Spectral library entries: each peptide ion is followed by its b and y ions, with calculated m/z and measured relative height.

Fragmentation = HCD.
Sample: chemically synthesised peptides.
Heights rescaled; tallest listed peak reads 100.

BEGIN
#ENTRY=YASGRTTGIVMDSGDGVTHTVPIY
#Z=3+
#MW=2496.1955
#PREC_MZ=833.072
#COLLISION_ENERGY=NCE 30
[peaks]
182.081 [36.4] (y1)
235.108 [9.6] (b2)
295.165 [16.1] (y2)
392.218 [100.0] (y3)
397.693 [2.0] (b8++)
454.235 [5.8] (b9++)
491.286 [1.7] (y4)
503.769 [6.8] (b10++)
535.262 [2.4] (b5)
569.290 [2.1] (b11++)
626.803 [5.6] (b12++)
636.310 [2.8] (b6)
670.319 [4.4] (b13++)
729.393 [3.2] (y6)
756.343 [2.9] (b15++)
794.379 [10.6] (b8)
830.441 [3.9] (y7)
907.463 [41.0] (b9)
931.454 [2.7] (y18++)
953.442 [17.1] (b19++)
1003.965 [43.5] (b20++)
1006.532 [35.2] (b10)
1053.500 [42.1] (b21++)
1137.572 [8.6] (b11)
1158.568 [9.2] (b23++)
1158.579 [9.2] (y11)
1245.611 [4.9] (y12)
1252.599 [12.3] (b12)
1360.638 [3.1] (y13)
1491.678 [3.4] (y14)
1511.679 [5.3] (b15)
1667.769 [3.6] (b17)
1768.817 [2.5] (b18)
END

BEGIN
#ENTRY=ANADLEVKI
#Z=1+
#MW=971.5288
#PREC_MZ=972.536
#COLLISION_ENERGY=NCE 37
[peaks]
132.102 [6.8] (y1)
186.087 [100.0] (b2)
257.124 [28.4] (b3)
260.197 [29.7] (y2)
372.151 [67.0] (b4)
485.235 [19.8] (b5)
488.308 [11.2] (y4)
END

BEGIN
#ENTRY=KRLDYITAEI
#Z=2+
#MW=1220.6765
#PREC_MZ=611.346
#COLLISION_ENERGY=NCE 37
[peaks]
132.102 [49.3] (y1)
261.145 [9.1] (y2)
285.203 [7.8] (b2)
332.182 [3.5] (y3)
338.692 [7.1] (b5++)
395.235 [7.6] (b6++)
398.287 [3.6] (b3)
433.229 [1.7] (y4)
445.758 [10.2] (b7++)
481.277 [18.0] (b8++)
513.314 [100.0] (b4)
545.798 [4.2] (b9++)
676.378 [79.3] (b5)
789.462 [53.2] (b6)
890.509 [39.3] (b7)
961.547 [52.7] (b8)
1090.589 [41.2] (b9)
END